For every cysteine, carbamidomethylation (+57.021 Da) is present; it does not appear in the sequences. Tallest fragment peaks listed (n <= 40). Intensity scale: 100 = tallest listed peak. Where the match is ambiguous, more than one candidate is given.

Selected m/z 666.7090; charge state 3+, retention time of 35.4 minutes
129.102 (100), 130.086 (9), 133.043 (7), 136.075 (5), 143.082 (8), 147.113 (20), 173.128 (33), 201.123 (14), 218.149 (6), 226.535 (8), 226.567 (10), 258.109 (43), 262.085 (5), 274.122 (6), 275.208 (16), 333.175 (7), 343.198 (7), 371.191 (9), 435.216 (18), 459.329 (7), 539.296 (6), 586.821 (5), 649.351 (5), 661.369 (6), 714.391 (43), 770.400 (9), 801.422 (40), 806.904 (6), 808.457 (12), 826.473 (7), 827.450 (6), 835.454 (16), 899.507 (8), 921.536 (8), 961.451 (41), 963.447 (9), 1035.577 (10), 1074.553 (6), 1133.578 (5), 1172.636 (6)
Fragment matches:
mz,ion
147.113,y1 +K
275.208,y2 +K
459.329,y4 +AI
808.457,y7 +AYD
921.536,y8 +L
1035.577,y9 +N
1172.636,y10 +H
586.821,y10 2+
714.391,y13 2+ +ALA
835.454,y15 2+ +NQ
899.507,y16 2+ +K
201.123,b2 +SL
826.473,b8
539.296,b10 2+ +HN
770.400,b14 2+
129.102,y1-H2O
130.086,y1-NH3
173.128,a2
136.075,immonium Y
Best match: SLKNQALAHNLAYDAIKK, almost certain
Modified residues: none
Chemical formula: C89H148N26O26
Calculated monoisotopic mass: 1997.1058 Da
Precursor error: -0.3 ppm
Stretches of unproven order: S1-L2, N4-Q5, A6-A8, A12-D14, A15-I16

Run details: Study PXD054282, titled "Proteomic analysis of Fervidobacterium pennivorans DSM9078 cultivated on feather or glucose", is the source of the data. Derived from Fervidobacterium pennivorans DSM 9078. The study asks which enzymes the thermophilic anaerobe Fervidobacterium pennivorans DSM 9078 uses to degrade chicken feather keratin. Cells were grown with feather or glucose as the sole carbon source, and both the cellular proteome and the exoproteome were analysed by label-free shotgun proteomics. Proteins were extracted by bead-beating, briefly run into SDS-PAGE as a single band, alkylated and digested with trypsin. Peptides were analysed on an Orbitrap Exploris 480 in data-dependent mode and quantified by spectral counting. The sample: strain: DSM 9078; genome: CP003260. Cleavage enzyme: trypsin. These spectra were measured on Orbitrap Exploris 480.